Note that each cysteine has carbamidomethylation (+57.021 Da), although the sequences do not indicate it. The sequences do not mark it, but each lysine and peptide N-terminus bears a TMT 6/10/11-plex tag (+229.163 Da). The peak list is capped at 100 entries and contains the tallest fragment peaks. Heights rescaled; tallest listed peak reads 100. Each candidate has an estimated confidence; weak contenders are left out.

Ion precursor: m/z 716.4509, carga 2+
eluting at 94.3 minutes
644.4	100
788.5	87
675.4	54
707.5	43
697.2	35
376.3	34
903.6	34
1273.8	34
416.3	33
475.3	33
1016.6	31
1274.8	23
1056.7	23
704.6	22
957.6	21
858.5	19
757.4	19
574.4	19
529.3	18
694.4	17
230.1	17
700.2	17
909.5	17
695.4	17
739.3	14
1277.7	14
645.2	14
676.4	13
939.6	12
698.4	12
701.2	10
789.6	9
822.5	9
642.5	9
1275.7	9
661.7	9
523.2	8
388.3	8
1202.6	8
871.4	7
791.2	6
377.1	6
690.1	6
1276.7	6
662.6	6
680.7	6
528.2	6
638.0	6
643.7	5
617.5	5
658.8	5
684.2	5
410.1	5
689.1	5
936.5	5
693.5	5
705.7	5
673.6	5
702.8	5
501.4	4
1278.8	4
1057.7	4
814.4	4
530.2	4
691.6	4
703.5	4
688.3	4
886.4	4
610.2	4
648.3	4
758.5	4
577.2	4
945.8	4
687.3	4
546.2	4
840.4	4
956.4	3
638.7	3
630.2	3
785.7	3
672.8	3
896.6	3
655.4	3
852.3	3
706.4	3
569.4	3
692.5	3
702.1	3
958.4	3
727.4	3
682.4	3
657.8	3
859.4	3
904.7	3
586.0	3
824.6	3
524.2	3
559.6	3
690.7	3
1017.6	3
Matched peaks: 376.3 is y(1) | 475.3 is y(2) | 574.4 is y(3) | 675.4 is y(4) | 788.5 is y(5) | 903.6 is y(6) | 1016.6 is y(7) | 416.3 is b(1) | 529.3 is b(2) | 644.4 is b(3) | 757.4 is b(4) | 858.5 is b(5) | 957.6 is b(6) | 1056.7 is b(7) | 840.4 is b(5)-H2O | 939.6 is b(6)-H2O | 388.3 is a(1) | 707.5 is prec-H2O²⁺ | 377.1 is y(1)+i | 530.2 is b(2)+i | 645.2 is b(3)+i | 676.4 is y(4)+i | 758.5 is b(4)+i | 789.6 is y(5)+i | 859.4 is b(5)+i | 904.7 is y(6)+i | 1017.6 is y(7)+i | 1057.7 is b(7)+i
First choice: WLDLTVVK
Match probability: 99%
Chemical formula: C63[13C]8H116N12[15N]2O16; Mass error: -2.1 ppm; Explained intensity: 56%; Protein: Protein THEMIS2 (THEMIS2, Q5TEJ8); Protein's organism: Homo sapiens; Observed mass: 1430.887 Da; Stretches of unproven order: none

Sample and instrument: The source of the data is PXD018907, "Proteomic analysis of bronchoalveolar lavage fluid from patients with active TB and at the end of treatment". Source species: Homo sapiens. Experimental condition: material: bronchoalveolar lavage fluid supernatant; mixed groups: active TB pretreatment and end of treatment in one TMT set; extract: albumin and IgG depleted, C18 StageTip fractionated peptides; fraction: fraction 8. The digest was prepared with trypsin. The measurements used Orbitrap Fusion Lumos as the mass spectrometer and CID for fragmentation. MS2 resolution: low (0.5 m/z tolerance).